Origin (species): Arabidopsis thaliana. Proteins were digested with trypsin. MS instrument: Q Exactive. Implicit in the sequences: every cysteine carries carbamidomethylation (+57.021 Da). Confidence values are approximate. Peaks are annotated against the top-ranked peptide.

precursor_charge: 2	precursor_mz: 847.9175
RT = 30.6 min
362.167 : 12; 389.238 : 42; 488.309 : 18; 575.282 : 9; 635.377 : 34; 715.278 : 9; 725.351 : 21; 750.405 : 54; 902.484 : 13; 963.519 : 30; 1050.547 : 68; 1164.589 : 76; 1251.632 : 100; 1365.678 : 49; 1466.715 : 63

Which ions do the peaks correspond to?
389.238 y3 | 488.309 y4 | 635.377 y5 | 725.351 y13-NH3(2+) | 750.405 y6 | 963.519 y8 | 1050.547 y9 | 1164.589 y10 | 1251.632 y11 | 1365.678 y12 | 1466.715 y13

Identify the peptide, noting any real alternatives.
VETNSNSNVDFVIEK
Confidence in the match: almost certain

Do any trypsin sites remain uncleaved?
No missed cleavages.

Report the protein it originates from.
Uncharacterized methyltransferase At1g78140, chloroplastic (At1g78140, Q8LBV4), residues 51 to 65 (shared; other genes: 1).

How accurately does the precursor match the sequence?
The theoretical value, m/z 847.9152, yields a relative error of +2.7 ppm.